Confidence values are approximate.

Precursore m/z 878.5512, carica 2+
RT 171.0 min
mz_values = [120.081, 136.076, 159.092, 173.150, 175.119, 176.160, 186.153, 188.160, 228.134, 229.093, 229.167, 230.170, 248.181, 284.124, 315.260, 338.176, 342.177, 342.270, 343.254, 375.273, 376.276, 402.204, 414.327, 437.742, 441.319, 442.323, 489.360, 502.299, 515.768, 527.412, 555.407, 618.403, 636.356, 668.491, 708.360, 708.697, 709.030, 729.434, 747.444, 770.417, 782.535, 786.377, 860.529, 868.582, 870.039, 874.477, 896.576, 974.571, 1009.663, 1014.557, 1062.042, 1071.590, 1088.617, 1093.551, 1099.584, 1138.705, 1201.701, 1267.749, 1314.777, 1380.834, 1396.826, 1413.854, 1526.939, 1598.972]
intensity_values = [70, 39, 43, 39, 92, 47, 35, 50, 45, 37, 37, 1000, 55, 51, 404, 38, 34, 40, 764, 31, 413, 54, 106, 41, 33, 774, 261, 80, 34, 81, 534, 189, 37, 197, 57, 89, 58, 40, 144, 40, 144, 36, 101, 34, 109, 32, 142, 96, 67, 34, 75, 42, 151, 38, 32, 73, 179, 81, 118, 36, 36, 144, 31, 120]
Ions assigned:
m/z 376.276: y1 +K(+229.16)
m/z 489.360: y2 +L
m/z 618.403: y3 +E
m/z 747.444: y4 +E
m/z 860.529: y5 +L
m/z 974.571: y6 +N
m/z 1088.617: y7 +N
m/z 1201.701: y8 +L
m/z 1314.777: y9 +I
m/z 1413.854: y10 +V
m/z 343.254: b1 +(+229.16)-I
m/z 442.323: b2 +V
m/z 555.407: b3 +I
m/z 668.491: b4 +L
m/z 782.535: b5 +N
m/z 896.576: b6 +N
m/z 1009.663: b7 +L
m/z 1138.705: b8 +E
m/z 1267.749: b9 +E
m/z 1380.834: b10 +L
m/z 729.434: y4-H2O
m/z 1071.590: y7-NH3
m/z 1396.826: y10-NH3
m/z 315.260: a1
m/z 414.327: a2
m/z 527.412: a3
m/z 868.582: a6
m/z 870.039: parent-NH3++
m/z 228.134: int. LN
m/z 229.093: int. NN
m/z 342.177: int. LNN
m/z 230.170: intact tag
Putative peptide: (+229.16)-IVILNNLEELK(+229.16)
Reliability: near certain, 99%
Competing matches: none found
Formula: C75[13C]8H144N16[15N]2O22
Matched intensity: 81%
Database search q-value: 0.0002
Taxon: Homo sapiens

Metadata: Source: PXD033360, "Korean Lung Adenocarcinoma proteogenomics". Derived from Homo sapiens. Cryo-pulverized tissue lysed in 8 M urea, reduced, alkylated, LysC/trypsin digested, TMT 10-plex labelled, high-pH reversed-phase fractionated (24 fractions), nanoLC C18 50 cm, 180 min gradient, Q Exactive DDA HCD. The sample: material: lung tissue; clinical group: never-smoker lung adenocarcinoma without EGFR or ALK alteration; extract: tryptic peptides, high-pH reversed-phase fraction, global proteome; fraction: 19. Digest: trypsin. MS instrument: Q Exactive | fragmentation: HCD.